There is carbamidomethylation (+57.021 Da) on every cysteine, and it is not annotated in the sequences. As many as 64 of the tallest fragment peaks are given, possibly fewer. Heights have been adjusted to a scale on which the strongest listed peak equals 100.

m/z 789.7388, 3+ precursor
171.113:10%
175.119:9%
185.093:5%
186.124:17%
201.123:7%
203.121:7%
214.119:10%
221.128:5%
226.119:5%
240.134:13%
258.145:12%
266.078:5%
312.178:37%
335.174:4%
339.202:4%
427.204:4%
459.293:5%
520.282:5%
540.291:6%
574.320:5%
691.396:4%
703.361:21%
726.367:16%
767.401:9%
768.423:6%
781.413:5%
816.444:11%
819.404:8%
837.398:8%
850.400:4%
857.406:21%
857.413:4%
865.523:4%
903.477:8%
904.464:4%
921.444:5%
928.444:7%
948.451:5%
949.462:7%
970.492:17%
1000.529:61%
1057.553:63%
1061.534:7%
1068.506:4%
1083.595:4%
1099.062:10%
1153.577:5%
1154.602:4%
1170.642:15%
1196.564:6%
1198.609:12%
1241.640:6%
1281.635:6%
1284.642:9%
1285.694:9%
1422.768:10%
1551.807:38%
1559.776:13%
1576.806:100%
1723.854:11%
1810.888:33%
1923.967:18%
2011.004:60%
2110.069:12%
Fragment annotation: {"y1 +R": 175.119, "y2 +H": 312.178, "y3 +D": 427.204, "y4 +L": 540.291, "y5 +W": 726.367, "y6 +M": 857.406, "y7 +I": 970.492, "y9 +DI": 1198.609, "y12 +PQK": 1551.807, "y14 +GD": 1723.854, "y15 +S": 1810.888, "y16 +L": 1923.967, "y17 +S": 2011.004, "y18 +V": 2110.069, "y19^2+ +S": 1099.062, "b2 +GL": 171.113, "b3 +S": 258.145, "b13": 1284.642, "y12-H2O^2+": 767.401, "b3-H2O": 240.134, "b4-H2O": 339.202, "int LS": 201.123, "int PQ": 226.119}
Best hit: GLSVSLSGDPQKDIIMWLDHR
Certainty: 99%
Formula: C104H167N29O32S
Theoretical neutral mass: 2366.2053 Da
Precursor error: -4.5 ppm
Matched intensity: 43%
Bond coverage: 16 of 20
Protein: FGGY carbohydrate kinase domain-containing protein (NEMVEDRAFT_v1g199753, A7RNK8)
Observed mass: 2366.195 Da
Order not shown by the fragments: G1-L2, G8-D9, P10-K12

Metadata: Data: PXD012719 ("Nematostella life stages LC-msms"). The biological source of the sample is Nematostella vectensis. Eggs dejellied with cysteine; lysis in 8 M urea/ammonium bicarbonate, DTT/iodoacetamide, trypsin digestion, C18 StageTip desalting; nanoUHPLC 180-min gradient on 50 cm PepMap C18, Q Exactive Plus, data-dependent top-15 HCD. The proteins underwent trypsin digestion. Fragment m/z values are singly charged equivalents where a charge could be assigned, and as recorded otherwise.